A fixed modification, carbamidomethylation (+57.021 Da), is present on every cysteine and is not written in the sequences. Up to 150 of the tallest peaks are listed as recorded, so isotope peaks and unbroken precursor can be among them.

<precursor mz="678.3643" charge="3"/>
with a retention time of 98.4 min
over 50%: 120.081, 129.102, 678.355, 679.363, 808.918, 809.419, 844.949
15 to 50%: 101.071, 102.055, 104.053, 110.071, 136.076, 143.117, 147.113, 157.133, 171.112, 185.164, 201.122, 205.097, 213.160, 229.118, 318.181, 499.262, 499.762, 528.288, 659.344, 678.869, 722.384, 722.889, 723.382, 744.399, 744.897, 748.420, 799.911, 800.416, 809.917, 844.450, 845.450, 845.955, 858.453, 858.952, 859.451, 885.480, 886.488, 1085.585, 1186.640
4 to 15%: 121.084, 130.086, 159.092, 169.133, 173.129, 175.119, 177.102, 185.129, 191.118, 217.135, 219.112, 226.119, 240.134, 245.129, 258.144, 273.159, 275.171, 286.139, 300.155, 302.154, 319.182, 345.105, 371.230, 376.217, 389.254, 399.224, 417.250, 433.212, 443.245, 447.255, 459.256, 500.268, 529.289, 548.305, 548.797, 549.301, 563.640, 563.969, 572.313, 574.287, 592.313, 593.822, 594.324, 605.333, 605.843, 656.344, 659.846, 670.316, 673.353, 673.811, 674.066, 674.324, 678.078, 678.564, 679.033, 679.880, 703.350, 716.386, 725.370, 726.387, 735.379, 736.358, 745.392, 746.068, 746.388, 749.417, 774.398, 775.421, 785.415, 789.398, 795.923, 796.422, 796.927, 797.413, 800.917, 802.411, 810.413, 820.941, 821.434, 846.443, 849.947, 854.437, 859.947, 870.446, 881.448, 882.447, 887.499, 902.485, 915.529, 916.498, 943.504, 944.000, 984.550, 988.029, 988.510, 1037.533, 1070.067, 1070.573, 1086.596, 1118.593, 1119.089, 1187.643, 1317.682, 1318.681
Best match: FGIVEGLMTTVHSITATQK
Estimated confidence: near certain, 99%
Formula: C90H149N23O28S
Calculated monoisotopic mass: 2032.0663 Da
Mass error: +2.3 ppm
Bonds covered: 16 of 18
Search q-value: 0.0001
Order not shown by the fragments: G6-L7, S13-I14
Ion assignments:
  101.071 Q immonium
  102.055 E immonium
  104.053 M immonium
  110.071 H immonium
  120.081 F immonium
  121.084 F immonium 13C
  129.102 y1-H2O
  130.086 y1-NH3
  143.117 int GI-CO
  147.113 y1
  171.112 int GI
  173.129 int TV-CO
  177.102 a2
  185.164 int IV-CO
  201.122 int TV
  205.097 b2
  213.160 int IV
  217.135 int LM-CO
  229.118 int VE
  245.129 int LM
  258.144 y2-NH3
  275.171 y2
  286.139 int VEG
  300.155 int EGL
  302.154 int GLM
  318.181 b3
  319.182 b3 13C
  376.217 y3
  389.254 a4
  399.224 int GIVE
  417.250 b4
  433.212 int MTTV
  443.245 y8^2+
  447.255 y4
  548.305 y5
  593.822 y11^2+
  594.324 y11^2+ 13C
  659.344 y12^2+
  659.846 y12^2+ 13C
  744.399 y14^2+
  744.897 y14^2+ 13C
  748.420 y7
  799.911 y15-H2O^2+
  800.416 y15-H2O^2+ 13C
  800.917 y15-H2O^2+ 13C2
  808.918 y15^2+
  809.419 y15^2+ 13C
  809.917 y15^2+ 13C2
  810.413 y15^2+ 13C3
  849.947 y16-NH3^2+
  858.453 y16^2+
  858.952 y16^2+ 13C
  859.451 y16^2+ 13C2
  859.947 y16^2+ 13C3
  885.480 y8
  886.488 y8 13C
  887.499 y8 13C2
  943.504 y18^2+
  944.000 y18^2+ 13C
  984.550 y9
  1085.585 y10
  1086.596 y10 13C
  1186.640 y11
  1187.643 y11 13C
  1317.682 y12
  1318.681 y12 13C

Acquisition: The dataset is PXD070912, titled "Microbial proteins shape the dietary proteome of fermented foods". Metaproteomic survey of 17 fermented foods, each analysed in triplicate, to measure how much microbial protein contributes to the food proteome. This subset holds three tempeh runs. Experimental condition: material: tempeh; extract: SDS lysate, S-Trap tryptic peptides. Proteins were digested with trypsin. Fragmentation was carried out by HCD, with Orbitrap Exploris 480 as the instrument.